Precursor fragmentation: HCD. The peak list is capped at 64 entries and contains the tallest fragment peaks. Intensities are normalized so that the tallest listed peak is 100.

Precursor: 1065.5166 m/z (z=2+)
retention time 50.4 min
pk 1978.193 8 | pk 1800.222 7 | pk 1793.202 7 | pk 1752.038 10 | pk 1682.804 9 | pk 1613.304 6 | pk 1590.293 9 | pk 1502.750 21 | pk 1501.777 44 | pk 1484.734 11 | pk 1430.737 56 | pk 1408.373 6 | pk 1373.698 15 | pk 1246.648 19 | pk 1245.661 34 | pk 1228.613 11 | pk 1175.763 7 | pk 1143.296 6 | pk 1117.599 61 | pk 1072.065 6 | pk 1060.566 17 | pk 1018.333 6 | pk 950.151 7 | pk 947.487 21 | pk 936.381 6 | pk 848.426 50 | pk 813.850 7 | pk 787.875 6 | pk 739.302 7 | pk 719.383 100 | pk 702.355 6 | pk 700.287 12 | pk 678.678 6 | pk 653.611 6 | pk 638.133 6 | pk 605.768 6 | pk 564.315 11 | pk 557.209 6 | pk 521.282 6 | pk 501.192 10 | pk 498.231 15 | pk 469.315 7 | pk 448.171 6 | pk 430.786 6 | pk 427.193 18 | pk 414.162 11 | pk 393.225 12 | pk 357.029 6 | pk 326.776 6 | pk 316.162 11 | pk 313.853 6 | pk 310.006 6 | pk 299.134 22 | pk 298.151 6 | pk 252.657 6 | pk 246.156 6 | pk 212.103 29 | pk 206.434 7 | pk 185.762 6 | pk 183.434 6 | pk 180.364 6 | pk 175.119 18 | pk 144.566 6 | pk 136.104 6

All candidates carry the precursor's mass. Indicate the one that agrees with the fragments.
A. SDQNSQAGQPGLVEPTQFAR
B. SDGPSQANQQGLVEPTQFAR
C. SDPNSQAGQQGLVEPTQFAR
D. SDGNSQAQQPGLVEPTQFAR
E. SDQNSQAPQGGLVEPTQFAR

C; SDPNSQAGQQGLVEPTQFAR. The b and y ion matches total 9 for A, 11 for B, 16 for C, 9 for D and 9 for E.

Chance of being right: 99%
Peak labels: 175.119 y1; 246.156 y2; 393.225 y3; 521.282 y4; 719.383 y6; 848.426 y7; 947.487 y8; 1060.566 y9; 1117.599 y10; 1245.661 y11; 1373.698 y12; 1430.737 y13; 1501.777 y14; 414.162 b4; 501.192 b5; 700.287 b7; 702.355 y6-NH3; 1484.734 y14-NH3; 739.302 b8-H2O; 212.103 internal PN; 299.134 internal PNS; 427.193 internal PNSQ; 498.231 internal PNSQA